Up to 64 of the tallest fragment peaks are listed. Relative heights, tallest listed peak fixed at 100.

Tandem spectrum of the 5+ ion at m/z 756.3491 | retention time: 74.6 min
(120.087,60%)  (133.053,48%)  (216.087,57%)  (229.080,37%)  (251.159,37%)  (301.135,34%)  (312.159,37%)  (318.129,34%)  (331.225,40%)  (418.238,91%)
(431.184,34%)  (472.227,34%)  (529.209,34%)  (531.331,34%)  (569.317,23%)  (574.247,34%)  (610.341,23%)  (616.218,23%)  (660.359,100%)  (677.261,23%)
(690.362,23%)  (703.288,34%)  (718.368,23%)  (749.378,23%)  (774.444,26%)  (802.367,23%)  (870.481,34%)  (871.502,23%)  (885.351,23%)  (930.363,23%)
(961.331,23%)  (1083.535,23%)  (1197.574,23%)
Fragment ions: 318.129 is b3, 418.238 is y4, 531.331 is y5, 660.359 is y6, 677.261 is b6, 870.481 is y8
Proposed peptide: TTDMNNMC[+57.0215]MFDGYTHYLNLVLVNC[+57.0215]PIELSGVR
P(correct): 60%

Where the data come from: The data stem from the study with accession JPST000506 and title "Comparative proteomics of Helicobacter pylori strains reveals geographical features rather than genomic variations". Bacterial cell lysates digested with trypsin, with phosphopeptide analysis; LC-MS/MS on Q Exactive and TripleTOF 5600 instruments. The sample: organism: Helicobacter pylori. The digesting enzyme was trypsin.